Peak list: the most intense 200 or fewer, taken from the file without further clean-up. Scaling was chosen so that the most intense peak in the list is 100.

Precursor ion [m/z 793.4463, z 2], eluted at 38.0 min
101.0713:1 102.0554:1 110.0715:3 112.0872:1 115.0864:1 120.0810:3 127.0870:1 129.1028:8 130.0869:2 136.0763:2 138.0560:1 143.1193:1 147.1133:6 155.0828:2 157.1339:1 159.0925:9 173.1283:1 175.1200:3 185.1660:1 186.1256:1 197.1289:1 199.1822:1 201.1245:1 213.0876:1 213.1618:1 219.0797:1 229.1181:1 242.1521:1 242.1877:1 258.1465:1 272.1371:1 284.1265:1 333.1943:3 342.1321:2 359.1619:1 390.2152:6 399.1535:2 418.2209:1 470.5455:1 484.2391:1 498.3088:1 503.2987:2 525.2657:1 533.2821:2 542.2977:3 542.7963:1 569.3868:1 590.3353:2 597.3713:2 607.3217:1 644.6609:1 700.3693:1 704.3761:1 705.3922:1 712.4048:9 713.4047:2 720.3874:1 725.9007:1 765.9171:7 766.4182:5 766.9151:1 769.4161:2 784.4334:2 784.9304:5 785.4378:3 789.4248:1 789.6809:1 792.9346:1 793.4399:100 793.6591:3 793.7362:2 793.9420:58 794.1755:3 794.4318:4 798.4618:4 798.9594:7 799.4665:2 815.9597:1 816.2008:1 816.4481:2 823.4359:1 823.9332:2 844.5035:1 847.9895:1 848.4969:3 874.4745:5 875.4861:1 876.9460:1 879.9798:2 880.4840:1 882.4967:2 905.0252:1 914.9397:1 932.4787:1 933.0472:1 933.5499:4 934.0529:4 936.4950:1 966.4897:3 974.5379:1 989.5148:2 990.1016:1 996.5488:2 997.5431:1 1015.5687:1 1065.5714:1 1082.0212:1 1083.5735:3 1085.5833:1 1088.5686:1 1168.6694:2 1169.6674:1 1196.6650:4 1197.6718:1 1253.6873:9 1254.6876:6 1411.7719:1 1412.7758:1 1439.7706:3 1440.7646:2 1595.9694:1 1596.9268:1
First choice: RDILVDGLNSLGWK (confidence 99%)
Modifications: none; Molecular formula: C71H116N20O21; Explained intensity: 69%; Backbone bonds with an ion: 11 of 13; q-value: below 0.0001; From protein: LL-diaminopimelate aminotransferase (dapL, A0A1M6BR64); Residues: 303-316; Precursor neutral mass: 1584.878 Da
Peaks accounted for: precursor²⁺ at 793.4399, precursor²⁺ M+1 at 793.9420, b(12) at 1253.6873, b(6) at 712.4048, immonium W at 159.0925, y(1)-H2O at 129.1028, y(1) at 147.1133, y(3) at 390.2152, b(12) M+1 at 1254.6876, precursor-NH3²⁺ at 784.9304, y(8) at 874.4745, b(11) at 1196.6650, precursor-NH3²⁺ M+1 at 785.4378, y(2) at 333.1943, b(10) at 1083.5735, b(13) at 1439.7706, b(10)²⁺ at 542.2977, a(11) at 1168.6694, precursor-H2O²⁺ at 784.4334, y(9) at 989.5148, b(9) at 996.5488, b(13) M+1 at 1440.7646, b(5) at 597.3713, b(8) at 882.4967, b(7) at 769.4161, b(6) M+1 at 713.4047, y(1)-NH3 at 130.0869, y(4) at 503.2987, b(10)-H2O²⁺ at 533.2821, y(5) at 590.3353, b(11) M+1 at 1197.6718, y(13)-H2O M+1 at 1412.7758, LV-CO internal at 185.1660, y(6) at 704.3761, b(13)²⁺ at 720.3874, SL-CO internal at 173.1283, a(11) M+1 at 1169.6674, y(10) at 1088.5686, b(2) at 272.1371, DI internal at 229.1181, SL internal at 201.1245, y(13)-H2O at 1411.7719, b(10)-H2O at 1065.5714, LV internal at 213.1618, b(4) at 498.3088, immonium R-NH3 at 112.0872, b(10)²⁺ M+1 at 542.7963, SLG internal at 258.1465

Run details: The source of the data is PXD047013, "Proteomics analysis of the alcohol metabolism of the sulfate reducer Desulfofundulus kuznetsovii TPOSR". The material is from Desulfofundulus sp. TPOSR. Recorded for this sample: strain: TPOSR (DSM 110707); genome: GCF_011393055.1; material: cells; treatment: lactate (20 mM) as electron donor; time: mid-exponential phase. The digestion used trypsin. The instrument in this experiment was Orbitrap Exploris 480; ions were fragmented by HCD.